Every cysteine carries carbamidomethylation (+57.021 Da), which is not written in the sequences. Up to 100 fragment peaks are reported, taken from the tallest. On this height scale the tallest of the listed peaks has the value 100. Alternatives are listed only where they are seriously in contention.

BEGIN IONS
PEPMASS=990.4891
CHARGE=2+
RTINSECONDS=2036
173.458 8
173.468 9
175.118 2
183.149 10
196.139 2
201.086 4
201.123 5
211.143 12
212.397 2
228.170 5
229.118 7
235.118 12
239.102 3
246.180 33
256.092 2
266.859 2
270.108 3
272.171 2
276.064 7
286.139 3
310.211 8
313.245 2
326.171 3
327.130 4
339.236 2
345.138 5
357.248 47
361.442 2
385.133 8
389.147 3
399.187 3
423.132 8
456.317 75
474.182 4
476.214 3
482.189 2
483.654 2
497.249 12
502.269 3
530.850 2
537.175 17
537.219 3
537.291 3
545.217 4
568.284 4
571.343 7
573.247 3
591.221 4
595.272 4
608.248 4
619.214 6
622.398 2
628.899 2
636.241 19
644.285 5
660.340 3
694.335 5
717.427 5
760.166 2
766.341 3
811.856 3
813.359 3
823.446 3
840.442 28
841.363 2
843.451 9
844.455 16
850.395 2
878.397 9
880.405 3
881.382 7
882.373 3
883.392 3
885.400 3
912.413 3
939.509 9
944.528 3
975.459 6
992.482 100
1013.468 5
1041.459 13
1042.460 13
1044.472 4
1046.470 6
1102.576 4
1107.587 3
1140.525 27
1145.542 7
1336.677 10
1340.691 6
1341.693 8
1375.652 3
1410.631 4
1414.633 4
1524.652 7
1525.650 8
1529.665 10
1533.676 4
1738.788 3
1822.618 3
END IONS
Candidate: IDGSAEAPHYVPGDDPIVK
Chance of being right: 0.85
Chemical formula: C88H134N22O30; Monoisotopic mass: 1978.9636 Da; Precursor mass error: +0.0 ppm; Intensity explained: 40%; Order not fixed by the main ion series: I1-D2, S4-E6, P8-H9, P12-D14, P16-I17, V18-K19
Fragment ions: 201.123 = a2 | 228.170 = y2-H2O | 229.118 = b2 | 246.180 = y2 | 270.108 = int. PGD | 286.139 = b3 | 310.211 = int. PIV | 326.171 = int. DPI | 345.138 = int. GSAE | 385.133 = int. PGDD | 456.317 = y4 | 482.189 = int. PGDDP | 497.249 = int. PHYV | 571.343 = y5 | 573.247 = b6 | 595.272 = int. PGDDPI | 644.285 = b7 | 840.442 = y8 | 878.397 = b9 | 939.509 = y9 | 1013.468 = a10 | 1041.459 = b10 | 1042.460 = b10 isotope | 1102.576 = y10 | 1140.525 = b11 | 1336.677 = y12 | 1524.652 = b15 | 1525.650 = b15 isotope

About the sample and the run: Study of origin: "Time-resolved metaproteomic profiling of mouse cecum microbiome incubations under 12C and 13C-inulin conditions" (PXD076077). The proteins were cleaved with trypsin. Data were collected with HCD fragmentation on Orbitrap Fusion.